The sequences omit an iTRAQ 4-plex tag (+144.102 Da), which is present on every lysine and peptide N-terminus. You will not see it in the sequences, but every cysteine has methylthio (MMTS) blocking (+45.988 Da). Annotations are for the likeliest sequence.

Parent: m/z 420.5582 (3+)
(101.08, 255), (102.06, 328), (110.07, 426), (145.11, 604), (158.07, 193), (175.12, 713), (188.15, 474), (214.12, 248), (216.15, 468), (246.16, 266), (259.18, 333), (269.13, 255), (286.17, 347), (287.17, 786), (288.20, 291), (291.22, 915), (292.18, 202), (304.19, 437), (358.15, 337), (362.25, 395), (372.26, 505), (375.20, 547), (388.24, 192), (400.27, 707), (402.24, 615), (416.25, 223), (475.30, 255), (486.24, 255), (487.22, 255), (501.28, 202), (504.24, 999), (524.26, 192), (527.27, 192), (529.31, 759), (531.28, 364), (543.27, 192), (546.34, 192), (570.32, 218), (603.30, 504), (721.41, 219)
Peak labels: {"175.12": "y1+", "188.15": "a1+", "216.15": "b1+", "375.20": "y3+", "400.27": "b3+", "486.24": "y4-H2O+", "504.24": "y4+", "529.31": "b4+", "603.30": "y5+"}
Suggested sequence: AALEQVEAER
Confidence: 99%
Elemental formula: C50[13C]3H90N15[15N]O19; Error: -8.8 ppm; Intensity explained: 34%; From protein: Large ribosomal subunit protein bL9 (rplI, B5EP97); Residues: 52-61; Protein's organism: Acidithiobacillus ferrooxidans; Neutral mass: 1258.653 Da; Order not fixed by the main ion series: A2-L3, A8-E9

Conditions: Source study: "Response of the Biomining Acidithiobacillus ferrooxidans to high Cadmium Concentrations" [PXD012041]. The specimen is from Acidithiobacillus ferrooxidans ATCC 53993. Recorded for this sample: strain: ATCC 53993; material: cells; itraq mix: control (114), adapted to 100 mM CdSO4 (115), 60 min shock in 75 mM CdSO4 (116). Enzymatic digestion was performed using trypsin. The instrument used was TripleTOF 5600.